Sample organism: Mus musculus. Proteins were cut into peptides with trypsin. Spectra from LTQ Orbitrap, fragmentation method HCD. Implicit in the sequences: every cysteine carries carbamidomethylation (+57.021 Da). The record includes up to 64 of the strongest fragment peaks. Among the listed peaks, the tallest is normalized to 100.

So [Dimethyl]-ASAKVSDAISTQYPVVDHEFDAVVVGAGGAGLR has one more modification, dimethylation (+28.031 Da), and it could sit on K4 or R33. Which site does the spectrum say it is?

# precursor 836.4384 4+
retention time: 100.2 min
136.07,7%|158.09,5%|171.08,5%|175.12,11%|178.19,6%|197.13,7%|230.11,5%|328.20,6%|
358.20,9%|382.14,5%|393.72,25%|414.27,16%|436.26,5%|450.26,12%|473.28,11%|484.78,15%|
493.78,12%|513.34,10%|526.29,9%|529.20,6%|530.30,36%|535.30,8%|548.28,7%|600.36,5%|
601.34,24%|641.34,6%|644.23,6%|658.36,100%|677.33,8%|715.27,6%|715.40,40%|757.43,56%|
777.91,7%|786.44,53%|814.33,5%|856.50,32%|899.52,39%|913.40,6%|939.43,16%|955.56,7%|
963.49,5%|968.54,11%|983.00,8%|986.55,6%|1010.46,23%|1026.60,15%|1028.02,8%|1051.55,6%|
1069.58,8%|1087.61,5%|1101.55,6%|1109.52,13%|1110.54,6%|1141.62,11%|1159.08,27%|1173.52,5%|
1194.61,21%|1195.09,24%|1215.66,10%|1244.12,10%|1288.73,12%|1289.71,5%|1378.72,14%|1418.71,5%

The modification is located at K4, i.e. [Dimethyl]-ASAK[Dimethyl]VSDAISTQYPVVDHEFDAVVVGAGGAGLR. Agreement with y8 at 658.36, y9 at 757.43 and b8 at 786.44 is found for K4 but not for R33.

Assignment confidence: 90%
Peaks accounted for: imm Y (136.07) | y1-NH3 (158.09) | y1 (175.12) | internal PV (197.13) | internal TQ (230.11) | y3-NH3 (328.20) | b7++ (358.20) | internal DHE (382.14) | b8++ (393.72) | b4 (414.27) | b9++ (450.26) | y5 (473.28) | b10-H2O++ (484.78) | b10++ (493.78) | b5 (513.34) | internal DHEF (529.20) | y6 (530.30) | b11-H2O++ (535.30) | internal PVVDH (548.28) | y7 (601.34) | y8-NH3 (641.34) | y8 (658.36) | internal PVVDHE (677.33) | b7 (715.40) | y9 (757.43) | y16++ (777.91) | b8 (786.44) | y10 (856.50) | b9 (899.52) | y11 (955.56) | b18++ (963.49) | b10-H2O (968.54) | y20++ (983.00) | b10 (986.55) | y12 (1026.60) | b19++ (1028.02) | b11-H2O (1069.58) | b11 (1087.61) | b20++ (1101.55) | y13 (1141.62) | b21++ (1159.08) | b22++ (1194.61) | b12 (1215.66) | b23++ (1244.12) | b13 (1378.72)